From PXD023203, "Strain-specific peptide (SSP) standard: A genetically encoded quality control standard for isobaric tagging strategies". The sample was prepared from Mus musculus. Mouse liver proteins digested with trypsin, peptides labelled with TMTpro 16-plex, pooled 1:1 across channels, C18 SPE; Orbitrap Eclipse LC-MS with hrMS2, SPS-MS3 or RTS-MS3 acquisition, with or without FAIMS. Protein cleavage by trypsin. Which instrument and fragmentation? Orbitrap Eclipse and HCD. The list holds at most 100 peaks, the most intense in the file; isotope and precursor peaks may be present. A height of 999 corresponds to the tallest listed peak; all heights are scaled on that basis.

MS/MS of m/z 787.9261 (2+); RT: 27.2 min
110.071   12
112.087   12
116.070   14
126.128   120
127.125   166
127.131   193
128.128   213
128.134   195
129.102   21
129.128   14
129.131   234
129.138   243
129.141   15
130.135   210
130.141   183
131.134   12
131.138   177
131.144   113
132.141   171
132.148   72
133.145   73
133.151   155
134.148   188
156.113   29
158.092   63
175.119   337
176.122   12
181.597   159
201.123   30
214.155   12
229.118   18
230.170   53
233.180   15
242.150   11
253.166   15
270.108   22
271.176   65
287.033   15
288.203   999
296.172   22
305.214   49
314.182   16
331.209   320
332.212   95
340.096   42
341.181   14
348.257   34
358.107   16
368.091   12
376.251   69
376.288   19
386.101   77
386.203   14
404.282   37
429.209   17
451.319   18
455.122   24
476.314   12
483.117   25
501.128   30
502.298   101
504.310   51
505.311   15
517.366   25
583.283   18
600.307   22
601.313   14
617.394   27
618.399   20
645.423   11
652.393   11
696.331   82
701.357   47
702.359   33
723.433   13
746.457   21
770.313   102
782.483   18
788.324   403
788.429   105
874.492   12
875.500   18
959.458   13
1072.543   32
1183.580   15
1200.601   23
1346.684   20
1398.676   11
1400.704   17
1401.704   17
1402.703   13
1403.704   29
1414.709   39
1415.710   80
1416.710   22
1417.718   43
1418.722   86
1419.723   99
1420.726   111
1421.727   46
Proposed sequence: [TMTpro]-AQLQETGPDGVR, probability 0.99
Modifications: a TMTpro tag on the N-terminus | Error: -0.5 ppm | Bonds covered: 7 of 11 | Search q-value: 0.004 | Protein match: Sterol 26-hydroxylase, mitochondrial (Cyp27a1, Q9DBG1) | Neutral mass: 1573.838 Da
Ion assignments: [(112.087, "R-NH3 immonium"), (126.128, "reporter ion"), (127.125, "reporter ion"), (127.131, "reporter ion"), (128.128, "reporter ion"), (128.134, "reporter ion"), (129.128, "reporter ion"), (129.131, "reporter ion"), (129.138, "reporter ion"), (129.141, "reporter ion"), (130.135, "reporter ion"), (130.141, "reporter ion"), (131.134, "reporter ion"), (131.138, "reporter ion"), (131.144, "reporter ion"), (132.141, "reporter ion"), (132.148, "reporter ion"), (133.145, "reporter ion"), (133.151, "reporter ion"), (134.148, "reporter ion"), (158.092, "y1-NH3+"), (175.119, "y1+"), (176.122, "y1+ isotope"), (270.108, "internal GPD"), (305.214, "cleaved tag"), (314.182, "y3-NH3+"), (331.209, "y3+"), (332.212, "y3+ isotope"), (348.257, "a1+"), (376.251, "b1+"), (429.209, "y4-NH3+"), (476.314, "a2+"), (504.310, "b2+"), (505.311, "b2+ isotope"), (583.283, "y6-NH3+"), (600.307, "y6+"), (601.313, "y6+ isotope"), (617.394, "b3+"), (618.399, "b3+ isotope"), (701.357, "y7+"), (702.359, "y7+ isotope"), (874.492, "b5+")]